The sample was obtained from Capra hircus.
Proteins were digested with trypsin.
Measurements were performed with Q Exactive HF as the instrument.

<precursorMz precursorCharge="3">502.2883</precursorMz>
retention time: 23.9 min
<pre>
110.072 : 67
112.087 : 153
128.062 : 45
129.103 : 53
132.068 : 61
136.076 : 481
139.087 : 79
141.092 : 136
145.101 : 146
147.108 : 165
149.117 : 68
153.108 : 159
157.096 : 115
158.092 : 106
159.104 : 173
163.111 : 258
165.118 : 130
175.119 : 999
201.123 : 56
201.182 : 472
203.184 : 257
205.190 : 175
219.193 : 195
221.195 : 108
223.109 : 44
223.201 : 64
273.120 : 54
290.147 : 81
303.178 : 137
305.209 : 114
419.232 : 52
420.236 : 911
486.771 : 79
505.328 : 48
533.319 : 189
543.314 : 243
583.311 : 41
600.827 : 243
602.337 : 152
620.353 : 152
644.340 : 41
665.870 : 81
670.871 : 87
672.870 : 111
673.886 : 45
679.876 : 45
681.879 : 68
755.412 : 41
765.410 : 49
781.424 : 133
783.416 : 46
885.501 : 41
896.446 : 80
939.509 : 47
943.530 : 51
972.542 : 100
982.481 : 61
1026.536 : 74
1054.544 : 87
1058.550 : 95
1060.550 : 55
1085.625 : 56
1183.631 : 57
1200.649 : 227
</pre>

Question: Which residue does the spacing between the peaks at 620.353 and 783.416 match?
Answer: The separation is 163.063, consistent with tyrosine (Y) at residue mass 163.063.

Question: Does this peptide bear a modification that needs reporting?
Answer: Yes, the peptide has an iTRAQ 8-plex tag on the N-terminus and an iTRAQ 8-plex tag on K5.

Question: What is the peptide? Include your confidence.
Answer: (+304.21)-DLSYK(+304.21)DR
Confidence in the match: 99%

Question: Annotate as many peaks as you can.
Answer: immonium R-NH3 112.087, immonium Y 136.076, y1-NH3 158.092, y1 175.119, int(LS) 201.123, y2-NH3 273.120, y2 290.147, cleaved tag 305.209, b1 420.236, y5 2+ 486.771, a2 505.328, b2 533.319, y6 2+ 543.314, b3-H2O 602.337, b3 620.353, b6 2+ 665.870, b4-H2O 765.410, b4 783.416, y4 885.501, y5 972.542, y6 1085.625